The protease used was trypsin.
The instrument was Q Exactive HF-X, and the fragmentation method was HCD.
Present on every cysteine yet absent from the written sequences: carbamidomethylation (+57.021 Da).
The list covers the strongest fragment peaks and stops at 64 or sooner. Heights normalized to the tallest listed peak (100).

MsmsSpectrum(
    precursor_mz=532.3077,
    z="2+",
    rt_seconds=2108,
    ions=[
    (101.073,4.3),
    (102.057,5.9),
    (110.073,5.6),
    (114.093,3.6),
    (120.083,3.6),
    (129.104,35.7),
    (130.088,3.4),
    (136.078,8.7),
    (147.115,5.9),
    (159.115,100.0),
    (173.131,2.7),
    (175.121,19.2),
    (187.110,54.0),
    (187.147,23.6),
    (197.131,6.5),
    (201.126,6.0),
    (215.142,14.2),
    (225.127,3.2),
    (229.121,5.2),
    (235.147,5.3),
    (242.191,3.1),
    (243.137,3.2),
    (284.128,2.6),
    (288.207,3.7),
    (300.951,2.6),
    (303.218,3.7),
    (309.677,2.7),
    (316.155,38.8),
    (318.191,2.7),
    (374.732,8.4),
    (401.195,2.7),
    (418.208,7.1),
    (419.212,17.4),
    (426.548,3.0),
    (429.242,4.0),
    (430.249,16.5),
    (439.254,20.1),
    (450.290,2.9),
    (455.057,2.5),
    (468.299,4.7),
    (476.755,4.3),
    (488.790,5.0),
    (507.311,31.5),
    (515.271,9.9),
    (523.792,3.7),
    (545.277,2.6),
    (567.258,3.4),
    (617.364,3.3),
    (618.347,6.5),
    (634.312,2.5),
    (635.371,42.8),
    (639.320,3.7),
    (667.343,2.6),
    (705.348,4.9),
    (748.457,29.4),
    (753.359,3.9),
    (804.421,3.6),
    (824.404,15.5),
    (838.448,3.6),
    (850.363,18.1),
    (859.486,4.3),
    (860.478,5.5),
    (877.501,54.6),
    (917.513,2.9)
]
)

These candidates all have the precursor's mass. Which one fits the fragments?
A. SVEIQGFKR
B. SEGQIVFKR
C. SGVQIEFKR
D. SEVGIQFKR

Option A: SVEIQGFKR. Looking at matched b and y ions, we get 13 for A, 4 for B, 4 for C and 7 for D.

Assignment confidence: 0.99
Labelled peaks: {"imm. Q": 101.073, "imm. E": 102.057, "imm. F": 120.083, "a2": 159.115, "y1": 175.121, "b2": 187.110, "internal VE-CO": 201.126, "internal EI-CO": 215.142, "internal EI-H2O": 225.127, "internal VE": 229.121, "internal EI": 243.137, "y2": 303.218, "y5-NH3++": 309.677, "b3": 316.155, "y5++": 318.191, "y6++": 374.732, "b4": 429.242, "y7-H2O++": 430.249, "y7++": 439.254, "y3": 450.290, "y8++": 488.790, "y4": 507.311, "p-NH3++": 523.792, "y5-NH3": 618.347, "y5": 635.371, "y6": 748.457, "y7-H2O": 859.486, "y7-NH3": 860.478, "y7": 877.501}